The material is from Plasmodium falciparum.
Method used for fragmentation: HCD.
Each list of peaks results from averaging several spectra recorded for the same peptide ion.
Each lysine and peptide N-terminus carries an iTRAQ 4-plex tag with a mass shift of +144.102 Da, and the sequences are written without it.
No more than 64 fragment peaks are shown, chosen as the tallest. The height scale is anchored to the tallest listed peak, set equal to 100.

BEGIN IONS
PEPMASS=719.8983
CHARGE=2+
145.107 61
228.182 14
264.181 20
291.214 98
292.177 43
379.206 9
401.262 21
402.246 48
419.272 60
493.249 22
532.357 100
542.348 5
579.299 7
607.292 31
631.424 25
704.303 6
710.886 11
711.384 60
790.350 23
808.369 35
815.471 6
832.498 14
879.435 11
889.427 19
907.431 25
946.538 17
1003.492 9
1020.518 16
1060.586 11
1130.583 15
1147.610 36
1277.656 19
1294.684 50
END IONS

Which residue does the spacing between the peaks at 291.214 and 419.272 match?
gap=128.058; residue=glutamine (Q); residue mass=128.059

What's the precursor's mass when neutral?
1437.782 Da; that is (m/z − 1.00728) times 2.

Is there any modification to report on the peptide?
No reportable modification.

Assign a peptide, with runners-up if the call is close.
FSNNNSVLQK, 99%

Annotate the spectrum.
y1 = 291.214; y2 = 419.272; y3 = 532.357; y4 = 631.424; y6 = 832.498; y7 = 946.538; y8 = 1060.586; y9 = 1147.610; b1 = 292.177; b2 = 379.206; b3 = 493.249; b4 = 607.292; b6 = 808.369; b7 = 907.431; b8 = 1020.518; y2-H2O = 401.262; y2-NH3 = 402.246; y6-NH3 = 815.471; b5-NH3 = 704.303; b6-H2O = 790.350; b7-H2O = 889.427; b8-NH3 = 1003.492; a1 = 264.181; a4 = 579.299; a7 = 879.435; precursor-H2O++ = 710.886; precursor-NH3++ = 711.384; tag ion = 145.107